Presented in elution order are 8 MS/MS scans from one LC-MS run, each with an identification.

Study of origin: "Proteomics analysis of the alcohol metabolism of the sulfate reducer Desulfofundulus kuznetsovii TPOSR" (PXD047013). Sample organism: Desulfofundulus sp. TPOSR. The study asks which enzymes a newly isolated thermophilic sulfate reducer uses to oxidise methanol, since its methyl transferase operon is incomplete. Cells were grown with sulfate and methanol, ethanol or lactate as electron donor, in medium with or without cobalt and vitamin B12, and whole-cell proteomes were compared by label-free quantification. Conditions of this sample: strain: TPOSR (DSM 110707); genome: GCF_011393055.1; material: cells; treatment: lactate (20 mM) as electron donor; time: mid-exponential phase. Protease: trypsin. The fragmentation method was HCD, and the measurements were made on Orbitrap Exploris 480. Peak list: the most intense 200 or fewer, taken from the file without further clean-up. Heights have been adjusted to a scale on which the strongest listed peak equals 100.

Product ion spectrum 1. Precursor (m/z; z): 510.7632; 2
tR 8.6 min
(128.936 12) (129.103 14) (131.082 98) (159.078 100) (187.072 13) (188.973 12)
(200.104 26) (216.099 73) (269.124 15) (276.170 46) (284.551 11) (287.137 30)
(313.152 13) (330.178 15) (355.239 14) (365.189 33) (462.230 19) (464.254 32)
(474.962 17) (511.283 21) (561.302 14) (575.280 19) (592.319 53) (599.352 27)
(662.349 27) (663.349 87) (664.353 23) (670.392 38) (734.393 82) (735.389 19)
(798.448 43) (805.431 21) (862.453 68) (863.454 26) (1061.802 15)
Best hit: SAGAAAQVM(+15.99)AK
Conf.: 0.99
Modifications: oxidation on M9
Matched intensity: 76%
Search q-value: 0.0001
Fragment ions:
129.103	y1-H2O
131.082	a2
159.078	b2
200.104	AQ internal
216.099	b3
269.124	b4-H2O
287.137	b4
365.189	y3
464.254	y4
592.319	y5
599.352	y6-CH4SO
663.349	y6
664.353	y6 iso1
670.392	y7-CH4SO
734.393	y7
798.448	y9-CH4SO
805.431	y8
862.453	y9
863.454	y9 iso1

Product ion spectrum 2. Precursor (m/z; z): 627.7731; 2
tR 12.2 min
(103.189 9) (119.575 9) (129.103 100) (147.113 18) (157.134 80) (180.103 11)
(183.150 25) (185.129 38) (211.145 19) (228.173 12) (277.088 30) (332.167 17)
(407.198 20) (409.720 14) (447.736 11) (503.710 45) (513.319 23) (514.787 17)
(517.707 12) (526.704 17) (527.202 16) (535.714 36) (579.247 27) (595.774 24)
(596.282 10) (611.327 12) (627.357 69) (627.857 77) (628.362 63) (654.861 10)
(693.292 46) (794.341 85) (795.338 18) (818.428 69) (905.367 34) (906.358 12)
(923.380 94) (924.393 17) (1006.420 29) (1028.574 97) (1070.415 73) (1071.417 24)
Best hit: ALM(+15.99)ETNGDMEK
Conf.: 0.99
Modifications: oxidation on M3
Matched intensity: 60%
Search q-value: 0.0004
Fragment ions:
129.103	y1-H2O
147.113	y1
157.134	a2
185.129	b2
277.088	M(+15.99)E internal
332.167	b3
407.198	y3
503.710	y9-CH4SO^2
526.704	y9-H2O^2
527.202	y9-H2O^2 iso1
535.714	y9^2
579.247	y5
595.774	prec-CH4SO^2
693.292	y6
794.341	y7
795.338	y7 iso1
905.367	y8-H2O
906.358	y8-NH3
923.380	y8
1006.420	y9-CH4SO
1070.415	y9
1071.417	y9 iso1

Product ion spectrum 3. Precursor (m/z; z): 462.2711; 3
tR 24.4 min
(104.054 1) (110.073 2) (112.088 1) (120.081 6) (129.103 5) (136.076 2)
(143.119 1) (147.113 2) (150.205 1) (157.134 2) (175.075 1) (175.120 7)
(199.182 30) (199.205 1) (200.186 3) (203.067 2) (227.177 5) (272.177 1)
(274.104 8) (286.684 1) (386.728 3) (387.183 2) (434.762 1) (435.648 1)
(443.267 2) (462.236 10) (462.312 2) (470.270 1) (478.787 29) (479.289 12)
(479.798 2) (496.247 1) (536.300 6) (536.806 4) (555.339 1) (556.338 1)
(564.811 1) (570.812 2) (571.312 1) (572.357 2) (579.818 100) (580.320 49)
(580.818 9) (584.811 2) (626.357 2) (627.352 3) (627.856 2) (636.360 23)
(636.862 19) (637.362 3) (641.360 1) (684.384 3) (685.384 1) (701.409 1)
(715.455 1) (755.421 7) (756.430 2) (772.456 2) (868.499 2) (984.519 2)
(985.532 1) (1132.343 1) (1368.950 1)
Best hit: IISDALAEQIRR
Conf.: 0.99
Modifications: none
Matched intensity: 85%
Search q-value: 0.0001
Fragment ions:
112.088	imm R-NH3
175.120	y1
199.182	a2
200.186	a2 iso1
203.067	SD internal
227.177	b2
274.104	SDA internal
286.684	y4^2
386.728	y6^2
434.762	y7-NH3^2
443.267	y7^2
470.270	y8-NH3^2
478.787	y8^2
479.289	y8^2 iso1
536.300	y9^2
536.806	y9^2 iso1
555.339	y4-NH3
570.812	y10-H2O^2
571.312	y10-H2O^2 iso1
572.357	y4
579.818	y10^2
580.320	y10^2 iso1
580.818	y10^2 iso2
627.352	y11-H2O^2
627.856	y11-H2O^2 iso1
636.360	y11^2
636.862	y11^2 iso1
637.362	y11^2 iso2
701.409	y5
755.421	y6-NH3
756.430	y6-NH3 iso1
772.456	y6
868.499	y7-NH3

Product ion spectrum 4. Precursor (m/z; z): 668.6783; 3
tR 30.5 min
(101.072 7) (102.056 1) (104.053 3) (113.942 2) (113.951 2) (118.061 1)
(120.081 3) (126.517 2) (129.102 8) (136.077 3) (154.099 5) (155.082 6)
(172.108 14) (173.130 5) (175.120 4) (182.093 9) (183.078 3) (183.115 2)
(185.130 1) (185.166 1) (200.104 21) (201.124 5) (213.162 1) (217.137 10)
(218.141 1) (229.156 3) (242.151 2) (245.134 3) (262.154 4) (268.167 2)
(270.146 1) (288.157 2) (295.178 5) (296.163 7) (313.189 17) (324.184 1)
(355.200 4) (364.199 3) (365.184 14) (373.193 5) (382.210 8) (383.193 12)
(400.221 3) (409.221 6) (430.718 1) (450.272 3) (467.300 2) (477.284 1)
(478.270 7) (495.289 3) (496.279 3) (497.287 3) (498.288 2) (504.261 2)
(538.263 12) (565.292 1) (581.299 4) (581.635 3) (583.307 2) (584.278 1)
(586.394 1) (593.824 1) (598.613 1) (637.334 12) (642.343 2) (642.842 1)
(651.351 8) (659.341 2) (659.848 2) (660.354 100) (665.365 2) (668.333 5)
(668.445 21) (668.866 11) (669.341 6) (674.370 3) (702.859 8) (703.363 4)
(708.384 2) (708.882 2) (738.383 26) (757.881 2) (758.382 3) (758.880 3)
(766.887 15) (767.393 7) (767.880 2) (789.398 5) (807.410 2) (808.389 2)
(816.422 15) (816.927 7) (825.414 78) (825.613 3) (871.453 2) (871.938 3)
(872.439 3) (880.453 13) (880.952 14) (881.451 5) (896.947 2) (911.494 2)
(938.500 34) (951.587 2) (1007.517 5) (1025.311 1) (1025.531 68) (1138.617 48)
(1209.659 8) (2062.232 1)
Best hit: MIQVQSMLNVADNTGARR
Conf.: 0.90
Modifications: none
Matched intensity: 18%
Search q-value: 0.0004
Fragment ions:
101.072	imm Q
104.053	imm M
175.120	y1
217.137	a2
218.141	a2 iso1
245.134	b2
373.193	b3
430.718	y8^2
593.824	y11^2
659.341	y12^2
659.848	y12^2 iso1
674.370	y6
702.859	y13^2
703.363	y13^2 iso1
757.881	y14-H2O^2
758.382	y14-NH3^2
758.880	y14-NH3^2 iso1
766.887	y14^2
767.393	y14^2 iso1
789.398	y7
807.410	y15-H2O^2
816.422	y15^2
816.927	y15^2 iso1
871.453	y16-H2O^2
871.938	y16-NH3^2
872.439	y16-NH3^2 iso1
880.453	y16^2
880.952	y16^2 iso1
881.451	y16^2 iso2

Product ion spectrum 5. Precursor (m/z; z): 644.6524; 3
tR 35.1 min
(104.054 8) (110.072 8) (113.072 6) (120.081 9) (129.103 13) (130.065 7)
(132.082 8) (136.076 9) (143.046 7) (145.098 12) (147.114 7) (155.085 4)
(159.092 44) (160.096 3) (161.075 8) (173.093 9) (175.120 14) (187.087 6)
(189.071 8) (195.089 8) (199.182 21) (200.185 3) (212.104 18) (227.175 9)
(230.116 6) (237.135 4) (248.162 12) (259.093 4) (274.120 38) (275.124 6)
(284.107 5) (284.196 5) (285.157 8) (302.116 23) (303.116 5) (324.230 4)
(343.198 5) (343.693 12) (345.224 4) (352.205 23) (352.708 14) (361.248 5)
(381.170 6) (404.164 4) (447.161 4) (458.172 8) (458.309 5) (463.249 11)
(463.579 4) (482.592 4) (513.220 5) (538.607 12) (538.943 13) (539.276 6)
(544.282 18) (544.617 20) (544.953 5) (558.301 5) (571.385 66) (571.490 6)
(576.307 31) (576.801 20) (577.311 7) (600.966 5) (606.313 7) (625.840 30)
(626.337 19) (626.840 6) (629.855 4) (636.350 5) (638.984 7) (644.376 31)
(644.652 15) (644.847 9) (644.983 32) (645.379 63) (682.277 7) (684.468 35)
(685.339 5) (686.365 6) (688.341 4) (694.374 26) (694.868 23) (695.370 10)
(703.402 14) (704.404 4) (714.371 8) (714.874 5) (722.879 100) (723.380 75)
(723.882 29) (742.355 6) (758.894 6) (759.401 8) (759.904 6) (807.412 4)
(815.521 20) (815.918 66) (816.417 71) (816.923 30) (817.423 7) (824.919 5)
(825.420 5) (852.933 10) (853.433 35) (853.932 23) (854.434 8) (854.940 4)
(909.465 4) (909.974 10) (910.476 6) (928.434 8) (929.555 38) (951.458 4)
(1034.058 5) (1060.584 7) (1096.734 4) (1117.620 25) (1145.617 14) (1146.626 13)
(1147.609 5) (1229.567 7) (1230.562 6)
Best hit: DWWGHVGLYDQPFRR
Conf.: 0.99
Modifications: none
Matched intensity: 50%
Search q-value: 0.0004
Fragment ions:
110.072	imm H
120.081	imm F
136.076	imm Y
159.092	imm W
160.096	imm W iso1
175.120	y1
195.089	GH internal
237.135	HV internal
274.120	a2
275.124	a2 iso1
284.107	b2-H2O
302.116	b2
343.693	y5-NH3^2
352.205	y5^2
352.708	y5^2 iso1
381.170	WGH internal
544.282	y13^3
544.617	y13^3 iso1
544.953	y13^3 iso2
576.307	y9^2
606.313	y14^3
625.840	y10^2
626.337	y10^2 iso1
626.840	y10^2 iso2
638.984	prec-NH3^3
644.652	prec^3
644.983	prec^3 iso1
682.277	b5
694.374	y11^2
703.402	y5
704.404	y5 iso1
714.371	y12-NH3^2
714.874	y12-NH3^2 iso1
722.879	y12^2
723.380	y12^2 iso1
723.882	y12^2 iso2
807.412	y13-NH3^2
815.918	y13^2
816.417	y13^2 iso1
816.923	y13^2 iso2
817.423	y13^2 iso3
951.458	b8

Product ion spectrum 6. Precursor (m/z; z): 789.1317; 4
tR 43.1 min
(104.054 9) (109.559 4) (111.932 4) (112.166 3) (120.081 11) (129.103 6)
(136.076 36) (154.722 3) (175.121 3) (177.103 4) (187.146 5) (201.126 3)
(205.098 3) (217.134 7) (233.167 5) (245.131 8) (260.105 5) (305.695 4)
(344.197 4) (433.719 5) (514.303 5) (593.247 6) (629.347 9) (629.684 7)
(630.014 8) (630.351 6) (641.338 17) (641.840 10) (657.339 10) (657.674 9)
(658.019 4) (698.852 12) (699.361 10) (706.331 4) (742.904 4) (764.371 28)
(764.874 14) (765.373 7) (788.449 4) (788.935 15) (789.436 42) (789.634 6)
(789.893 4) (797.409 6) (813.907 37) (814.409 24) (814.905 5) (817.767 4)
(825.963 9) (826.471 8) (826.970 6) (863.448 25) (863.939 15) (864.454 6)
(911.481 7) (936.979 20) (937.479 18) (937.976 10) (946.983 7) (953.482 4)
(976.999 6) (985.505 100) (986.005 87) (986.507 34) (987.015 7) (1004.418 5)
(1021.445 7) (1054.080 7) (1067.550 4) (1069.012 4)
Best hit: GFMQELSNNYPFVVMDNEAGLEHLSRR
Conf.: 0.90
Modifications: none
Matched intensity: 72%
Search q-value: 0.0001
Fragment ions:
104.054	imm M
120.081	imm F
136.076	imm Y
175.121	y1
177.103	a2
201.126	LS internal
205.098	b2
217.134	PF-CO internal
245.131	PF internal
260.105	MQ internal
344.197	PFV internal
514.303	y4-NH3
593.247	b5
641.338	y11^2
641.840	y11^2 iso1
657.339	y17^3
657.674	y17^3 iso1
698.852	y12^2
699.361	y12^2 iso1
706.331	b6
764.371	y13^2
764.874	y13^2 iso1
765.373	y13^2 iso2
813.907	y14^2
814.409	y14^2 iso1
814.905	y14^2 iso2
863.448	y15^2
936.979	y16^2
937.479	y16^2 iso1
937.976	y16^2 iso2
976.999	y17-NH3^2
985.505	y17^2
986.005	y17^2 iso1
986.507	y17^2 iso2
987.015	y17^2 iso3
1004.418	b9-NH3
1021.445	b9

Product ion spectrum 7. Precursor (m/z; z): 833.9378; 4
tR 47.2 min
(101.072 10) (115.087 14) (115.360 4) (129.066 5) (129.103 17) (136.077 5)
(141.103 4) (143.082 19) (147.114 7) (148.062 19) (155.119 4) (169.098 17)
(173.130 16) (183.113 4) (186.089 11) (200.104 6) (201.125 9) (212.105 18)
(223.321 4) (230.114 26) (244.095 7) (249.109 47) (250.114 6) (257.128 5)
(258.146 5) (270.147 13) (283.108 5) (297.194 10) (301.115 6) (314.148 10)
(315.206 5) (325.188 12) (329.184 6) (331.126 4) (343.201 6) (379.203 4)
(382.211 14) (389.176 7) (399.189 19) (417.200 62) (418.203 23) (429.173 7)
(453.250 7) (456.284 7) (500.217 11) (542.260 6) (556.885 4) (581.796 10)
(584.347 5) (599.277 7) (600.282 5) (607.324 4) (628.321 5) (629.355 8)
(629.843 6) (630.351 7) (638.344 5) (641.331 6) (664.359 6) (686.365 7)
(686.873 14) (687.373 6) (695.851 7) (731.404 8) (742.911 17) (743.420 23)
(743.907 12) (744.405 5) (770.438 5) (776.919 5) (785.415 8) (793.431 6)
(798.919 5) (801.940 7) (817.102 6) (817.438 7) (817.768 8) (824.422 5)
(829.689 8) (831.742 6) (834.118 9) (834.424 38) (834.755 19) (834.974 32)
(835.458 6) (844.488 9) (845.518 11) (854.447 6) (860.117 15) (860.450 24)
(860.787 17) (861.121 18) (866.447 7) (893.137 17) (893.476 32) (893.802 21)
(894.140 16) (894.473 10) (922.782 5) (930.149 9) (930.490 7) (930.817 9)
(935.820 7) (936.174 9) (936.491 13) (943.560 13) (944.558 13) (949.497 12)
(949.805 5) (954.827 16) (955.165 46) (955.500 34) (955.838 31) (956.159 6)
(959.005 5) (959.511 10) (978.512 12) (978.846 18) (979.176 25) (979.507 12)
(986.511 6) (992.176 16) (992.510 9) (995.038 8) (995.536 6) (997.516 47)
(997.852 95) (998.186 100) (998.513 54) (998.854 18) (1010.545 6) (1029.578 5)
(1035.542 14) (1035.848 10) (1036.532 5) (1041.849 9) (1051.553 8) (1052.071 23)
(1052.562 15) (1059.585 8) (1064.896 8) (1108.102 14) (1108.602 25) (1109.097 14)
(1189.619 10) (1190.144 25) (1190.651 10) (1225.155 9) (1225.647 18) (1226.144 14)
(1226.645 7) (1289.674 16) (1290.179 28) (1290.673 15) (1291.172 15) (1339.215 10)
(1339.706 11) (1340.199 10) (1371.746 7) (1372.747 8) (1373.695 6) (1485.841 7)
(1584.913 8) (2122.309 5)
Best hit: AASLGAGQVEAYLNAGKELVVEVRDGQVETMK
Conf.: 0.99
Modifications: none
Matched intensity: 54%
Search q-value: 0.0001
Fragment ions:
101.072	imm Q
115.087	a2
129.103	y1-H2O
136.077	imm Y
143.082	b2
147.114	y1
186.089	GAG internal
212.105	b3-H2O
230.114	b3
257.128	AGQ internal
258.146	SLG internal
301.115	DGQ internal
314.148	GAGQ internal
315.206	a4
325.188	b4-H2O
329.184	ASLG internal
343.201	b4
379.203	y3
382.211	b5-H2O
453.250	b6-H2O
581.796	y10^2
607.324	y5
695.851	y12^2
793.431	y21^3
801.940	y14^2
817.102	y22^3
817.438	y22^3 iso1
817.768	y22^3 iso2
829.689	prec-NH3^4
860.117	y23^3
860.450	y23^3 iso1
860.787	y23^3 iso2
861.121	y23^3 iso3
866.447	y15^2
893.137	y24^3
893.476	y24^3 iso1
893.802	y24^3 iso2
894.140	y24^3 iso3
935.820	y25^3
954.827	y26^3
955.165	y26^3 iso1
955.500	y26^3 iso2
955.838	y26^3 iso3
959.005	y17^2
959.511	y17^2 iso1
978.512	y27^3
978.846	y27^3 iso1
979.176	y27^3 iso2
979.507	y27^3 iso3
997.516	y28^3
997.852	y28^3 iso1
998.186	y28^3 iso2
998.513	y28^3 iso3
1051.553	y19^2
1108.102	y20^2
1108.602	y20^2 iso1
1109.097	y20^2 iso2
1189.619	y21^2
1225.155	y22^2
1225.647	y22^2 iso1
1226.144	y22^2 iso2
1226.645	y22^2 iso3
1289.674	y23^2
1290.179	y23^2 iso1
1290.673	y23^2 iso2
1291.172	y23^2 iso3
1339.215	y24^2
1339.706	y24^2 iso1
1340.199	y24^2 iso2
1373.695	y12-NH3
Likely interfering peptide: DKVIQFLVDQANIVAQDGQPATE, 3+, precursor 833.77. Ions: y1 148.062, y2 249.109, y4 417.200, b4 456.284, b5 584.347, b8 943.560

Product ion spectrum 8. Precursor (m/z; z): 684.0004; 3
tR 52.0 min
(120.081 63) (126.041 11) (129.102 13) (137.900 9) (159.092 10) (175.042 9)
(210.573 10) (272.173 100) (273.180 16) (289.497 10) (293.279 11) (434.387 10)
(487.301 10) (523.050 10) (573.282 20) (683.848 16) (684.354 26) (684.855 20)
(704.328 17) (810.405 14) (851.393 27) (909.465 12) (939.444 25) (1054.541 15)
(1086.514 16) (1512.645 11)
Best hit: IPVDQEGAEFLFMWDPR
Conf.: 0.90
Modifications: none
Matched intensity: 60%
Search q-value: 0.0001
Fragment ions:
120.081	imm F
159.092	imm W
272.173	y2
273.180	y2 iso1
573.282	y4
704.328	y5
810.405	b8
851.393	y6
939.444	b9
1086.514	b10